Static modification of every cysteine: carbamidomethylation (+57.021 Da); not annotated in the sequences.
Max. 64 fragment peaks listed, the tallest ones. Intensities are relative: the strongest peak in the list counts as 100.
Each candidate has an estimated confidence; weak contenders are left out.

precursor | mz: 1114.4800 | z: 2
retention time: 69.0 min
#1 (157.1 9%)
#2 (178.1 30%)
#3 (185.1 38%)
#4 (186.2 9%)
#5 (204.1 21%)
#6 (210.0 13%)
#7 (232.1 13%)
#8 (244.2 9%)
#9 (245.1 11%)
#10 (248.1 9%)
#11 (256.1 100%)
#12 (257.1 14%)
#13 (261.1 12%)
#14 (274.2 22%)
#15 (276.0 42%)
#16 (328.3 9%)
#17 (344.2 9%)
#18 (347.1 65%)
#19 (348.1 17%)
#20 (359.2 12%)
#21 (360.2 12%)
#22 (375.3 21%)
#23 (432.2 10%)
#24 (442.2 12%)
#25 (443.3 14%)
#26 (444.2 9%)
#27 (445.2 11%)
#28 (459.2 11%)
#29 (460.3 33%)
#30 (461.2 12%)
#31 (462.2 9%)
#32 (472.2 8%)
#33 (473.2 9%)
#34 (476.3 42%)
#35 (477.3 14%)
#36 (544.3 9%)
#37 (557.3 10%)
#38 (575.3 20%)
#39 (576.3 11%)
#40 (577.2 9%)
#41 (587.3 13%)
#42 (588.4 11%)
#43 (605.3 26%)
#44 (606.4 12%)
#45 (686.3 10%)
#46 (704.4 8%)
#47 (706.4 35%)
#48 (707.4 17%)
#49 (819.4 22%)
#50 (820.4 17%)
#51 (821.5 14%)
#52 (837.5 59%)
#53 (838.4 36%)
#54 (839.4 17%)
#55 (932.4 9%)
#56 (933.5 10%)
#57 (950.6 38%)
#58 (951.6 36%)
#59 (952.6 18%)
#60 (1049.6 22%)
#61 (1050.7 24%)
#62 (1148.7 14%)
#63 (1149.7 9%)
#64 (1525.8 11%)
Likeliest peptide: DCALDEDTCVVIMTETNNK
Certainty: firm
PTMs: only the fixed ones
Chemical formula: C88H146N24O37S3
Calculated monoisotopic mass: 2226.9443 Da
Mass error: +0.5 ppm
Bond coverage: 15 of 18
Order not shown by the fragments: D1-C2, T8-C9, N18-K19
Marked peaks: 347.1 b3, 837.5 y7, 276.0 b2, 476.3 y4, 950.6 y8, 838.4 y7 isotope, 706.4 y6, 460.3 b4, 605.3 y5, 1049.6 y9, 819.4 b7, 375.3 y3, 575.3 b5, 707.4 y6 isotope, 1148.7 y10, 477.3 y4 isotope, 443.3 b4-17, 587.3 y5-18, 461.2 b4 isotope, 606.4 y5 isotope, 261.1 y2, 442.2 b4-18, 459.2 y4-17, 686.3 b6-18, 432.2 a4, 557.3 b5-18, 933.5 y8-17, 248.1 a2, 1149.7 y10 isotope, 244.2 y2-17, 704.4 b6

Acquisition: Enzyme used for proteolysis: trypsin. Fragment ions were generated by HCD. The fragment scans are low resolution (about ±0.5 m/z).